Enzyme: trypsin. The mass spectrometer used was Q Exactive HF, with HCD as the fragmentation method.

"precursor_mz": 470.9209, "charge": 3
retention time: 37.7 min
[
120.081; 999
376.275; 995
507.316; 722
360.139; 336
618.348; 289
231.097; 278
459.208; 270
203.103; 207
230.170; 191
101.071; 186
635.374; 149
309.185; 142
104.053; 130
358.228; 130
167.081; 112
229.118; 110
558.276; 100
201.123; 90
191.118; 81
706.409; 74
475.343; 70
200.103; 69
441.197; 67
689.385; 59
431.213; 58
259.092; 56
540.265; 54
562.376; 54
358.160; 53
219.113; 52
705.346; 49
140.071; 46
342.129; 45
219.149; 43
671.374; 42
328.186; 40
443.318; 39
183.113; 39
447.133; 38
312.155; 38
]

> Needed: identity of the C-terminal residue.
Residue: lysine (K).

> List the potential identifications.
TEEVVFAQMK[TMT6plex], 99%

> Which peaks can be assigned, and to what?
{"101.071": "immonium Q", "104.053": "immonium M", "120.081": "immonium F", "191.118": "int FA-CO", "200.103": "int AQ", "201.123": "int EV-CO", "203.103": "a2", "219.113": "int FA", "229.118": "int EV", "230.170": "whole tag", "231.097": "b2", "259.092": "int EE", "328.186": "int EVV", "342.129": "b3-H2O", "358.160": "int EEV", "360.139": "b3", "376.275": "y1", "431.213": "a4", "441.197": "b4-H2O", "459.208": "b4", "507.316": "y2", "540.265": "b5-H2O", "558.276": "b5", "618.348": "y3-NH3", "635.374": "y3", "689.385": "y4-NH3", "705.346": "b6", "706.409": "y4"}

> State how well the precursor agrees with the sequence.
The calculated m/z equals 470.9215; accordingly, the error equals -1.3 ppm.